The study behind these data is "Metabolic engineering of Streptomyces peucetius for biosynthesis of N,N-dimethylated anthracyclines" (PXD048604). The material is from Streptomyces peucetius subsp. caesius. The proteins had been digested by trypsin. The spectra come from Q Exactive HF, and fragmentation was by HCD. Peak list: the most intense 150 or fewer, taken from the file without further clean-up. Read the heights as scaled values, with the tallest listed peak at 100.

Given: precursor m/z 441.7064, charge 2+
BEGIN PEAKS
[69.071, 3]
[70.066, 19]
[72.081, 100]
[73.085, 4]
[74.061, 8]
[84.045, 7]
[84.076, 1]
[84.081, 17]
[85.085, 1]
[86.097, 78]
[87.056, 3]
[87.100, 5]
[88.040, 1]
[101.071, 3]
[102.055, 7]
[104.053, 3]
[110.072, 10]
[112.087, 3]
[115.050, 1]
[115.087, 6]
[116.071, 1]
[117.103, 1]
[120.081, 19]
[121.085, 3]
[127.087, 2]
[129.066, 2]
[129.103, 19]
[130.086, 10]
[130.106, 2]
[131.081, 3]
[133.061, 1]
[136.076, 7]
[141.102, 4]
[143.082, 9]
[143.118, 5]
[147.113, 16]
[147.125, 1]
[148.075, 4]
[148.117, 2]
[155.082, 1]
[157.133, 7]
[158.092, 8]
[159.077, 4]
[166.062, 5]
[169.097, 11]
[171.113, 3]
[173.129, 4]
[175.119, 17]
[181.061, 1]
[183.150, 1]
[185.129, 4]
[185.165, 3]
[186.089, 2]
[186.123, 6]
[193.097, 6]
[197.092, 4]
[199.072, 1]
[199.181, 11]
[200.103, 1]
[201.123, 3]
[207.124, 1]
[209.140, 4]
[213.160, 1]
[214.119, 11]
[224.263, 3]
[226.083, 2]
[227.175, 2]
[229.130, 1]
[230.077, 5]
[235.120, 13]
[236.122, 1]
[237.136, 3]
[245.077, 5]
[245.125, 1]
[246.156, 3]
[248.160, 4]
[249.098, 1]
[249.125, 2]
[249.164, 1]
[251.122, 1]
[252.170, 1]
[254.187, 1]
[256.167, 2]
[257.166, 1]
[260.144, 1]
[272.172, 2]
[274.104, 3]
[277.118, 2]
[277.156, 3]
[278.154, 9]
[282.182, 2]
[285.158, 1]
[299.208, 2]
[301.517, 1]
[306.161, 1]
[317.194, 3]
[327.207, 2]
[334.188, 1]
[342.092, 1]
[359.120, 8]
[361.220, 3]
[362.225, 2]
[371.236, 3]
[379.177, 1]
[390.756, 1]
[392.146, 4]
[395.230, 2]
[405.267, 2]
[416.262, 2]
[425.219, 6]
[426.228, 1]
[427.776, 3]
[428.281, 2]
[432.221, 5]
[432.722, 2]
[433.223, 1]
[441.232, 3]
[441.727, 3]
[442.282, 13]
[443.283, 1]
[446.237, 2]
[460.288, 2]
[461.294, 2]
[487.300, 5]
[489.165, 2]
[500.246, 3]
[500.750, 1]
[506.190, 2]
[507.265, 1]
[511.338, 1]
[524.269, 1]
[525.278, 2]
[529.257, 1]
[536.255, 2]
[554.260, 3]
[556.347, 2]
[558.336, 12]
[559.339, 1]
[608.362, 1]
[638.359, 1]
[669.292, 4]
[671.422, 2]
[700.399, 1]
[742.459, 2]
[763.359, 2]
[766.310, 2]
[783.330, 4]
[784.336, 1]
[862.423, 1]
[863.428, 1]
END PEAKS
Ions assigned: 147.11 y1 +K | 278.15 y2 +M | 425.22 y3 +F | 554.26 y4 +E | 669.29 y5 +D | 783.33 y6 +N | 214.12 b2 +VN | 129.10 y1-H2O | 130.09 y1-NH3 | 260.14 y2-H2O | 536.26 y4-H2O | 766.31 y6-NH3 | 197.09 b2-NH3 | 186.12 a2 | 359.12 int. NDE | 392.15 int. DEF | 506.19 int. NDEF | 72.08 V immonium | 84.05 E-H2O immonium | 84.08 K-NH3 immonium | 87.06 N immonium | 88.04 D immonium | 102.06 E immonium | 104.05 M immonium | 120.08 F immonium | 73.09 V immonium isotope | 85.09 K-NH3 immonium isotope | 121.09 F immonium isotope | 130.11 y1-H2O isotope | 148.12 y1 isotope | 784.34 y6 isotope
Rank 1: VNDEFMK [secure]
Precursor error: +3.3 ppm | Share of listed intensity explained: 38% | Cleavages seen: 6 of 6 | Protein match: Vitamin B12-dependent ribonucleotide reductase (OGH68_27705, A0ABY6ICZ3) | Organism: Streptomyces peucetius | Neutral mass: 881.398 Da | Residues whose order the peaks leave open: none